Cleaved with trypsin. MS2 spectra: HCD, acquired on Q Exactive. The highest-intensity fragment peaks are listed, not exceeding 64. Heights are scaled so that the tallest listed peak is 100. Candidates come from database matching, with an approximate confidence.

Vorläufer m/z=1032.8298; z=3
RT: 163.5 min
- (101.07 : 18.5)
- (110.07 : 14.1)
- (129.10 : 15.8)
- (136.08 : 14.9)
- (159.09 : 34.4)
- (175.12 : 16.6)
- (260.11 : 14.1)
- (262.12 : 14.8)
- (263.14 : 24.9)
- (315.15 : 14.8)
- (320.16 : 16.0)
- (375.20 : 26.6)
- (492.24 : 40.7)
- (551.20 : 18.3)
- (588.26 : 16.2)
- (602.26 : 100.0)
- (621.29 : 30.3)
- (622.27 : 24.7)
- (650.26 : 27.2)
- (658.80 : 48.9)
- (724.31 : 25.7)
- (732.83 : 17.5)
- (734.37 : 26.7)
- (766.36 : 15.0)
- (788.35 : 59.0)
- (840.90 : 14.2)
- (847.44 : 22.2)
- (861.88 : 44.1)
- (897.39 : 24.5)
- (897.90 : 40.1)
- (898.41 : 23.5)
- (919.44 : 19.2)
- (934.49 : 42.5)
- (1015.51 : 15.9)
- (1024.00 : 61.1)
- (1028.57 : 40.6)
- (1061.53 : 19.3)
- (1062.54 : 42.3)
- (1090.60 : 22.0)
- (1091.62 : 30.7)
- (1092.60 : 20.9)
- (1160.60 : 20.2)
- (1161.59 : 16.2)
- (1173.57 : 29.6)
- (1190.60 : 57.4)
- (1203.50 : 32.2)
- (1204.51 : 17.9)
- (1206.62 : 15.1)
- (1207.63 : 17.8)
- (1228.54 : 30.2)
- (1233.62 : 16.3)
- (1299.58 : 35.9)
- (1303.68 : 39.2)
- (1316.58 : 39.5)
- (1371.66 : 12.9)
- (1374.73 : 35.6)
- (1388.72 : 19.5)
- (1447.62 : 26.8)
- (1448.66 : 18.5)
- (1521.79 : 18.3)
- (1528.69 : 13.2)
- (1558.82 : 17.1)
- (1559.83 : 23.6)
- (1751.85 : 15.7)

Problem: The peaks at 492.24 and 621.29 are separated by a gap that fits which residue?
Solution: They sit 129.05 apart, and that matches glutamate (E) (residue mass 129.04).

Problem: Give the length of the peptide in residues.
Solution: Its length is 27 residues.

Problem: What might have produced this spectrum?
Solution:
* NIHVHDEDNEIMQFAIQQSLLESSGNK [99%]

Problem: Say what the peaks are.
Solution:
Imm-Q 101.07
Imm-H 110.07
y1-H2O 129.10
MQ internal 260.11
y5 492.24
b10++ 602.26
y6 621.29
b11++ 658.80
b12++ 724.31
y7 734.37
b13++ 788.35
y8 847.44
b14++ 861.88
b15++ 897.39
b15++ 13C 897.90
y9 934.49
y10 1062.54
y11-NH3 1173.57
y11 1190.60
b10 1203.50
b11-NH3 1299.58
y12 1303.68
b11 1316.58
y13 1374.73
b12 1447.62
y14 1521.79

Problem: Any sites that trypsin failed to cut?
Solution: No missed sites.

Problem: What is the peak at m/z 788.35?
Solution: What appears at m/z 788.35 is b13++, namely the first 13 residues (NIHVHDEDNEIMQ), charge 2+.

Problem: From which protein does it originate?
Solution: Ankyrin repeat domain 13A (ANKRD13A, A0A8V0ZT30, Gallus gallus), residues 481 to 507.

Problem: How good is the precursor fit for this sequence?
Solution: By calculation the m/z is 1032.8279, which means an error of +1.9 ppm.